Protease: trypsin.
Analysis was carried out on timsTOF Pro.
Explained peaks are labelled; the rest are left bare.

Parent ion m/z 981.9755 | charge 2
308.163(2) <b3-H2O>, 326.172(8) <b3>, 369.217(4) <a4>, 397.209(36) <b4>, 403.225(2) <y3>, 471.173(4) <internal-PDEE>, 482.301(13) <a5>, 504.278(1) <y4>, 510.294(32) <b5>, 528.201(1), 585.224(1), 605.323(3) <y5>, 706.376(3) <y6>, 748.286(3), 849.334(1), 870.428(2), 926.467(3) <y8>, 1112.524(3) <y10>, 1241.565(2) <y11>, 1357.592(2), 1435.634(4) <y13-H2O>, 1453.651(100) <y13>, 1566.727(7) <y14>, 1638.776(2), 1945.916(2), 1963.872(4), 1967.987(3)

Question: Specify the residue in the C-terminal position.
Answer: It is arginine (R).

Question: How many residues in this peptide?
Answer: 18 residues.

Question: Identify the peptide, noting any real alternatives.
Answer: (pyro)-QTIAIPDEEGGYTTTEVR
Certainty: near certain, 99%

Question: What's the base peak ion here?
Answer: What appears at m/z 1453.651 is y13, namely the last 13 residues (PDEEGGYTTTEVR), charge 1+.

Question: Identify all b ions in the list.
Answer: b3, b4 and b5.

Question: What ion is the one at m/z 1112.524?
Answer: Ion: y10. m/z: 1112.524. Corresponds to the last 10 residues (EGGYTTTEVR), charge 1+.

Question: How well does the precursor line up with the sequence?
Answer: With a calculated m/z of 981.9682, the error comes to +7.4 ppm.